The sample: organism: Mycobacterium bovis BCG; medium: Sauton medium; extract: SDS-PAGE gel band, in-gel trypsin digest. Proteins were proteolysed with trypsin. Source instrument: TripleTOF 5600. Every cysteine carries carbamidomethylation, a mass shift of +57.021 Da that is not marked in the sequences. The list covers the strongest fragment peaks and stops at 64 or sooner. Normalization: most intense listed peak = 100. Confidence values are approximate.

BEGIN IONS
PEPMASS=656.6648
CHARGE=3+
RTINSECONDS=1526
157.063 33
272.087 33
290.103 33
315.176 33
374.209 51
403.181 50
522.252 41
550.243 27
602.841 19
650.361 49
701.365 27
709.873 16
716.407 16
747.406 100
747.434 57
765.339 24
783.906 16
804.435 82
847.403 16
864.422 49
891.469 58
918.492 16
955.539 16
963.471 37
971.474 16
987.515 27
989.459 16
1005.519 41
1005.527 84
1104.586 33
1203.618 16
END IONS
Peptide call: SSDLFSQVVNSGPGSFLAR 99%
Mods: none
Formula: C86H134N24O29
Monoisotopic mass: 1966.9749 Da
Error: -1.2 ppm
Share of listed intensity explained: 72%
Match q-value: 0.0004
Precursor neutral mass: 1966.973 Da
Fragment ions: 157.063 (b2-H2O) | 272.087 (b3-H2O) | 290.103 (b3) | 374.209 (y7^2) | 403.181 (b4) | 522.252 (a5) | 550.243 (b5) | 650.361 (y6) | 701.365 (y14-NH3^2) | 709.873 (y14^2) | 747.406 (y7) | 765.339 (b7) | 804.435 (y8) | 864.422 (b8) | 891.469 (y9) | 963.471 (b9) | 987.515 (y10-H2O) | 1005.519 (y10) | 1104.586 (y11)